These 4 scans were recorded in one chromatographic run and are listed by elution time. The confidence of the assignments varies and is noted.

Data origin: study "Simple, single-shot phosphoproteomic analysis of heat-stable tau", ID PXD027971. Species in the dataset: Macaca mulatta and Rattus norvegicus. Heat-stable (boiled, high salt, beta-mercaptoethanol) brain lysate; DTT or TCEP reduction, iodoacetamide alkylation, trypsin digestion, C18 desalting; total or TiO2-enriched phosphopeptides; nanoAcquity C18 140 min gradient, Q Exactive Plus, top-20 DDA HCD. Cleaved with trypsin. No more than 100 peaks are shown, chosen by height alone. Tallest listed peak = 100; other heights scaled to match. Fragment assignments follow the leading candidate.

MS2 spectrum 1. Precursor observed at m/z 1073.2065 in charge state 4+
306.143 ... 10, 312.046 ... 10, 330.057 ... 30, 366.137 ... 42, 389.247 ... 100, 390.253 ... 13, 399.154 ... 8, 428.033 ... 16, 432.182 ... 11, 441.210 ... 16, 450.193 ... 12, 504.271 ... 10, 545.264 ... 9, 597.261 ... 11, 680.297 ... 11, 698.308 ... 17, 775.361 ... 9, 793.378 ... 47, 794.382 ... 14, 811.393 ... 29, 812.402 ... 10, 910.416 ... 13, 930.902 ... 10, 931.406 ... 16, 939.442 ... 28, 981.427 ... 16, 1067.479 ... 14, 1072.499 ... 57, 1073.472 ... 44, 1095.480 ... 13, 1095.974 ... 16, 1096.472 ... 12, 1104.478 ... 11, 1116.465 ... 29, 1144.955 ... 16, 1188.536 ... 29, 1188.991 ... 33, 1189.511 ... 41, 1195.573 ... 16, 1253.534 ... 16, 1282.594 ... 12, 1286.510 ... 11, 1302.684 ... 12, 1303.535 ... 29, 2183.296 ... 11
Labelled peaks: 389.247 is y4 | 504.271 is y5 +D | 306.143 is b3 +FTG | 597.261 is b5 +YQ | 698.308 is b6 +T | 811.393 is b7 +I | 939.442 is b8 +Q | 1195.573 is b10 +QQ | 1282.594 is b11 +S | 930.902 is y18-H3PO4^2 | 981.427 is y19-H3PO4^2 | 1095.480 is y22-H3PO4^2 | 1303.535 is y26-H3PO4^2 | 680.297 is b6-H2O | 793.378 is b7-H2O | 450.193 is internal TGYQ | 390.253 is y4 M+1 | 794.382 is b7-H2O M+1 | 812.402 is b7 M+1 | 931.406 is y18-H3PO4^2 M+1 | 1095.974 is y22-H3PO4^2 M+1 | 1096.472 is y22-H3PO4^2 M+2
Likeliest peptide: FTGYQTIQQQSSSETEGEGGNTADASS(ph)EEEGDRVEDGKGK as its M+1 isotope (prob. 40%); or FTGYQTIQQQSSSETEGEGGNTADAS(ph)SEEEGDRVEDGKGK as its M+1 isotope (prob. 40%)
Observed mass: 4288.797 Da (M+1 peak)

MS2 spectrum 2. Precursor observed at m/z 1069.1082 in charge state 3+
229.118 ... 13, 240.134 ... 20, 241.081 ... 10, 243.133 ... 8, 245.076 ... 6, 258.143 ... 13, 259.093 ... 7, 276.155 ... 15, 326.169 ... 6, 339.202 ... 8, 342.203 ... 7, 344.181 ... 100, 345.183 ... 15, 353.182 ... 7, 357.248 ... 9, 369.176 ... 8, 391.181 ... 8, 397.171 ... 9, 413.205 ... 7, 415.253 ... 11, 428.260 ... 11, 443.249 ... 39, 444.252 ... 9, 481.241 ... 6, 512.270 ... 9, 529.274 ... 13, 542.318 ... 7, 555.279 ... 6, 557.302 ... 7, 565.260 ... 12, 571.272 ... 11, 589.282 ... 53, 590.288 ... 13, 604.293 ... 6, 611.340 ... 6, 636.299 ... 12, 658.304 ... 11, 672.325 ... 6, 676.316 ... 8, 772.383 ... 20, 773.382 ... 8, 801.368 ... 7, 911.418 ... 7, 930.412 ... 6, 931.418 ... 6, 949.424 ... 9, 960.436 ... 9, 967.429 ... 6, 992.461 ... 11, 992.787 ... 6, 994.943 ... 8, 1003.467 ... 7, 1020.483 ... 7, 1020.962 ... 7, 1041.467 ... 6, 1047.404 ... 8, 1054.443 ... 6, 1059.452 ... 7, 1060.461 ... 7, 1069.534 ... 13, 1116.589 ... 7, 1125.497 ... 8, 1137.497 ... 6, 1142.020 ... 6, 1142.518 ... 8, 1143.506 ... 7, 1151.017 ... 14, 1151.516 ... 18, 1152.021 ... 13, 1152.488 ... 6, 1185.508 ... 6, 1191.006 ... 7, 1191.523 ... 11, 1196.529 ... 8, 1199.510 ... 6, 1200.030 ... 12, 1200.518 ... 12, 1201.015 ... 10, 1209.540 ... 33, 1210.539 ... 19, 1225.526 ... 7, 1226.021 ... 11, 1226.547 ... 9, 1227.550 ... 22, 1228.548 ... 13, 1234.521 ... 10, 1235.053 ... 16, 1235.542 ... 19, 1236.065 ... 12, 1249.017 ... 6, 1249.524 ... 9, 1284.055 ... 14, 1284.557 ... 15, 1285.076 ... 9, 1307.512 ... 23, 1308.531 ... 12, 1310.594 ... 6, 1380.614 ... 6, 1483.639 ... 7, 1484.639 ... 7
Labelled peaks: 276.155 is y2 +EK | 391.181 is y3 +D | 589.282 is y5 +PT | 1047.404 is y8 +YQS(ph) | 1307.512 is y10 +PY | 344.181 is b3 +TLE | 443.249 is b4 +V | 542.318 is b5 +V | 1225.526 is b22^2 | 258.143 is y2-H2O | 571.272 is y5-H2O | 658.304 is y6-H3PO4 | 949.424 is y8-H3PO4 | 1209.540 is y10-H3PO4 | 1310.594 is y11-H3PO4 | 960.436 is y18-H3PO4^2 | 326.169 is b3-H2O | 611.340 is b6-H3PO4 | 1152.488 is b21-H2O^2 | 415.253 is a4 | 229.118 is internal EV | 243.133 is internal LE | 245.076 is internal DE | 342.203 is internal LEV | 345.183 is b3 M+1 | 444.252 is b4 M+1 | 590.288 is y5 M+1 | 1210.539 is y10-H3PO4 M+1 | 1226.021 is b22^2 M+1
Likeliest peptide: TLEVVS(ph)PS(ph)QSVTGSAGHTPYYQS(ph)PTDEK (prob. 35%); or TLEVVS(ph)PSQS(ph)VTGSAGHTPYYQS(ph)PTDEK (prob. 30%); or TLEVVS(ph)PSQSVTGS(ph)AGHTPYYQS(ph)PTDEK (prob. 15%); or TLEVVS(ph)PSQSVT(ph)GSAGHTPYYQS(ph)PTDEK (prob. 10%)
Observed mass: 3204.303 Da

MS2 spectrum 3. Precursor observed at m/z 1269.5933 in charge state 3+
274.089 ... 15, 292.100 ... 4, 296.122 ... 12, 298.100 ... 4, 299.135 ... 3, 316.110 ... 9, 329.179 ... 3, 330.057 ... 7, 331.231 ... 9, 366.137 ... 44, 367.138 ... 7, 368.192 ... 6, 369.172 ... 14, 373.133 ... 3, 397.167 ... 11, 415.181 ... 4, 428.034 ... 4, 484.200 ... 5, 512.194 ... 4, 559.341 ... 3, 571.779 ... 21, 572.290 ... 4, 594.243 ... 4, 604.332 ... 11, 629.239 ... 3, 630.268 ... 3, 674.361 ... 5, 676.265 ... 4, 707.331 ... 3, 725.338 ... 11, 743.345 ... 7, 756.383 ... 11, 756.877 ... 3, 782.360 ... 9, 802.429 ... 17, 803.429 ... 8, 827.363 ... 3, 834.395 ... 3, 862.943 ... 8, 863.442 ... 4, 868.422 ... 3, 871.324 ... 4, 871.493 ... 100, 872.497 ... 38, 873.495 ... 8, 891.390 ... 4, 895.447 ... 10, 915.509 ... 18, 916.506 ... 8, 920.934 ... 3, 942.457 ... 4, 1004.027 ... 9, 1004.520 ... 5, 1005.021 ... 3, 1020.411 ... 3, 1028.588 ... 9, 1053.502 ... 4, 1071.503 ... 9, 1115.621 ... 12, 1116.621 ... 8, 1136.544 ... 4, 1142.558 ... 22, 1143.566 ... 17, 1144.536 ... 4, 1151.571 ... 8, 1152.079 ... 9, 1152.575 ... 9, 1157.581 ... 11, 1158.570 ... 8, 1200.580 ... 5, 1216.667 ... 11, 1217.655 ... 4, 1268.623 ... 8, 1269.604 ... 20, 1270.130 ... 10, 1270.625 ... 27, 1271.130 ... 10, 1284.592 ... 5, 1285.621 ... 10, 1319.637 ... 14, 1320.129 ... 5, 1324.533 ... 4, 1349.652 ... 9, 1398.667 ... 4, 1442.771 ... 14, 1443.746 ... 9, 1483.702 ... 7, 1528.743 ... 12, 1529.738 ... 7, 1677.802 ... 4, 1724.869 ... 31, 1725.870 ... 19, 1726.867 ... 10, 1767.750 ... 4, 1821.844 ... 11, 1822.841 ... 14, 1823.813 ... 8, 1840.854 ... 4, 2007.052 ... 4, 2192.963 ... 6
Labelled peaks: 604.332 is y5 | 871.493 is y8 +PGI | 1157.581 is y11 +GND | 1285.621 is y12 +Q | 1528.743 is y15 +SGV | 1724.869 is y17 +PV | 862.943 is y17^2 | 2007.052 is y20 +PGK | 1004.027 is y20^2 | 1200.580 is y23^2 +PES(ph) | 316.110 is b3 +EEG | 415.181 is b4 +V | 630.268 is b6 +SQ | 743.345 is b7 +L | 756.383 is y15-NH3^2 | 1151.571 is y23-H3PO4^2 | 1319.637 is y26-NH3^2 | 298.100 is b3-H2O | 397.167 is b4-H2O | 484.200 is b5-H2O | 725.338 is b7-H2O | 782.360 is b8-H2O | 895.447 is b9-H2O | 1053.502 is b11-H3PO4 | 329.179 is internal SQL | 676.265 is internal PES(ph)PGK | 863.442 is y17^2 M+1 | 872.497 is y8 M+1 | 873.495 is y8 M+2 | 1004.520 is y20^2 M+1 | 1005.021 is y20^2 M+2 | 1152.079 is y23-H3PO4^2 M+1 | 1152.575 is y23-H3PO4^2 M+2 | 1320.129 is y26-NH3^2 M+1 | 1529.738 is y15 M+1 | 1725.870 is y17 M+1 | 1726.867 is y17 M+2
Likeliest peptide: EEGVSQLGLGT(ph)PSAPES(ph)PGKPVSGVQGNDPGISLTQR as its M+1 isotope (prob. 65%); or EEGVSQLGLGTPS(ph)APES(ph)PGKPVSGVQGNDPGISLTQR as its M+1 isotope (prob. 25%)
Observed mass: 3805.758 Da (M+1 peak)

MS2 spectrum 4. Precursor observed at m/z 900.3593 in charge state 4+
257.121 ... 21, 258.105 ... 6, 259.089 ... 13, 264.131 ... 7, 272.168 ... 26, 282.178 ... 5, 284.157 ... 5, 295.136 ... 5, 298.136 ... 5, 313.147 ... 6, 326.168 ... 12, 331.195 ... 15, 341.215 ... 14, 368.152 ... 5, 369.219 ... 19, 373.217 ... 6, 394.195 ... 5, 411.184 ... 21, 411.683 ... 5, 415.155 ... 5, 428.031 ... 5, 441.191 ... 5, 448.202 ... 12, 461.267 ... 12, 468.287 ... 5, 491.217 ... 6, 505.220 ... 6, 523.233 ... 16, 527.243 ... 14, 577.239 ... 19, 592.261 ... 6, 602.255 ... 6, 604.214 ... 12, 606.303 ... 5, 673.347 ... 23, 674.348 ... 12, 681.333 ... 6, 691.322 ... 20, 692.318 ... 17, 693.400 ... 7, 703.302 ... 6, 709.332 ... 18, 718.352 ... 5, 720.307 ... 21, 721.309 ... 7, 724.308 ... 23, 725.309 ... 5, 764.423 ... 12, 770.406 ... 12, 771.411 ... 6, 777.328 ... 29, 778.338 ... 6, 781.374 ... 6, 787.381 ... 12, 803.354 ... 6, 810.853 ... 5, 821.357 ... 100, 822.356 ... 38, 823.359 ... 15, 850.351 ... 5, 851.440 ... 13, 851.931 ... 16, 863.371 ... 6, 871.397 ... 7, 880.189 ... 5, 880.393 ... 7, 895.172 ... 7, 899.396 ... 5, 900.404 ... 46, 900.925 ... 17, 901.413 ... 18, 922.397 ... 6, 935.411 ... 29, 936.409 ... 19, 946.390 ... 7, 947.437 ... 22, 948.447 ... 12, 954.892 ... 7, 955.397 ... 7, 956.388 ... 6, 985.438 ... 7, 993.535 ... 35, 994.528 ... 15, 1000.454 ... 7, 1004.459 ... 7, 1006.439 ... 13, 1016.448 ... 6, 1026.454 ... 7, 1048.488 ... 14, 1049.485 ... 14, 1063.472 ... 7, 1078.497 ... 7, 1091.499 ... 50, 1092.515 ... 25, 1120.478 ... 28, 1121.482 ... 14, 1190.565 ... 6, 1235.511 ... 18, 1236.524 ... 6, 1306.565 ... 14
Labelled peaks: 448.202 is y4 | 577.239 is y5 +E | 724.308 is y6 +F | 821.357 is y7 +P | 411.184 is y7^2 | 935.411 is y8 +N | 1006.439 is y9 +A | 1063.472 is y10 +G | 1120.478 is y11 +G | 1235.511 is y12 +N(deam) | 1306.565 is y13 +A | 257.121 is b3 +GQA | 491.217 is b5 +YA | 803.354 is y7-H2O | 523.233 is y10-H2O^2 | 703.302 is b7-H3PO4 | 602.255 is internal PFGGNE | 411.683 is y7^2 M+1 | 725.309 is y6 M+1 | 822.356 is y7 M+1 | 823.359 is y7 M+2 | 936.409 is y8 M+1 | 1121.482 is y11 M+1 | 1236.524 is y12 M+1
Likeliest peptide: GQAYAT(ph)EWSDDESGNPFGGNEAN(deam)GGANPFEDDAK (prob. 45%); or GQAYATEWS(ph)DDESGNPFGGNEANGGANPFEDDAK as its M+1 isotope (prob. 20%); or GQAYATEWSDDES(ph)GNPFGGNEANGGANPFEDDAK as its M+1 isotope (prob. 15%)
Observed mass: 3597.408 Da